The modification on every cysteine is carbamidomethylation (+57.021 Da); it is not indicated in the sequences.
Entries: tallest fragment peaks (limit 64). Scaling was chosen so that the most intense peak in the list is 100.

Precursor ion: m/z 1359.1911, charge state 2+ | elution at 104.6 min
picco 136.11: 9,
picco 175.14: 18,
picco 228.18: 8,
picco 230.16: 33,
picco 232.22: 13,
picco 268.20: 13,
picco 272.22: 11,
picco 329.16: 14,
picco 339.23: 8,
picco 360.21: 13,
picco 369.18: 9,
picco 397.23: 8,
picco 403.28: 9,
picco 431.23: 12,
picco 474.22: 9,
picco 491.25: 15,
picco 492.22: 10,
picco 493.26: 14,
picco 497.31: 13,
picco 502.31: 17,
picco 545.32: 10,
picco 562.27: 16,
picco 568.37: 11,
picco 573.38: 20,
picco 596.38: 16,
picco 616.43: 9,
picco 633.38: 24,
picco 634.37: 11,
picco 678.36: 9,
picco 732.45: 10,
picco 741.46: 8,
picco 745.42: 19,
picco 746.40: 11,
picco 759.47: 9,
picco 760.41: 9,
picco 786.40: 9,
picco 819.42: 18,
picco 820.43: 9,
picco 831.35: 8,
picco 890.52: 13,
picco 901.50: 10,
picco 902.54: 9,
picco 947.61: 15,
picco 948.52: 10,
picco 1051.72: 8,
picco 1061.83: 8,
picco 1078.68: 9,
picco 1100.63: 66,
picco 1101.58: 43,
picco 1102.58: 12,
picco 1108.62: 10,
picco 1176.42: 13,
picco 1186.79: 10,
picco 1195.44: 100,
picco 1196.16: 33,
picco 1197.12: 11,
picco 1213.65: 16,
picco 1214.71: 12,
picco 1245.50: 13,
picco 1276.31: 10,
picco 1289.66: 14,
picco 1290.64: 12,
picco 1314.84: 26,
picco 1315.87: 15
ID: TQVPGIYAAGDCTGLLPLASVAAMQGR (0.99)
Molecular formula: C117H193N33O37S2; Calculated mass: 2716.3677 Da; Precursor mass error: -0.0 ppm; Intensity explained: 53%; Protein match: NAD(P)H dehydrogenase (quinone) (MSMEG_1735, A0QT69); Protein positions: 307-333; Organism: Mycolicibacterium smegmatis; Neutral mass: 2716.368 Da
Ion assignments:
136.11: Y immonium
175.14: y_1
230.16: b_2
232.22: y_2
329.16: b_3
360.21: y_3
474.22: y_4-NH3
491.25: y_4
562.27: y_5
568.37: a_6
596.38: b_6
633.38: y_6
634.37: y_6 isotope
732.45: y_7
741.46: b_7-H2O
759.47: b_7
819.42: y_8
820.43: y_8 isotope
890.52: y_9
901.50: b_9
1061.83: y_21++
1100.63: y_11
1101.58: y_11 isotope
1195.44: y_24++
1213.65: y_12
1214.71: y_12 isotope

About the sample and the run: Organism(s): Mycolicibacterium smegmatis. Recorded for this sample: material: whole cells; medium: Middlebrook 7H9; time: mid-exponential phase (OD600 0.8); genotype: nagA deletion mutant. Protease: trypsin. The measurements were made on Orbitrap Fusion. The fragment scans are low resolution (about ±0.5 m/z).